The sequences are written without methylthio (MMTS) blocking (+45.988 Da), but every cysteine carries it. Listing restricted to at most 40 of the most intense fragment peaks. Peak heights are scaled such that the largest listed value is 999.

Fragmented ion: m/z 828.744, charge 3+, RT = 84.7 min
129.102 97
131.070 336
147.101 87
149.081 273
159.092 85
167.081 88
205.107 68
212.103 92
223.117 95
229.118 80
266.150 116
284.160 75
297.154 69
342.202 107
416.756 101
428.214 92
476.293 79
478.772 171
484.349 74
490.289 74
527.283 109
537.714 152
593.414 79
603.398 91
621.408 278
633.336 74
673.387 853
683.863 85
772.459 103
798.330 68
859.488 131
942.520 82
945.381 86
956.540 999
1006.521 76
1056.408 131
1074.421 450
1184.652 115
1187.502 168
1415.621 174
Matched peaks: 129.10 y1-18, 229.12 int(LD), 266.15 int(PSV-18), 284.16 int(PSV), 342.20 int(ILD), 428.21 int(PTTQ), 478.77 y9^2+, 527.28 int(PTTQV), 537.71 b9^2+, 673.39 y6, 772.46 y7, 798.33 b7-18, 859.49 y8, 945.38 b8, 956.54 y9, 1056.41 b9-18, 1074.42 b9, 1184.65 y11, 1187.50 b10, 1415.62 b12
Interpretation: ENAKEEDEEILDLPSVPTTQVK (0.90)
Modifications: none; Chemical formula: C106H174N26O42; Explained intensity: 65%; Bond coverage: 9 of 21; Observed mass: 2483.210 Da; Residues whose order the peaks leave open: E1-E8, P17-K22

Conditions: Species sampled: Marchantia polymorpha. The enzyme used for digestion was trypsin. The instrument in this experiment was Orbitrap Exploris 480; ions were fragmented by HCD.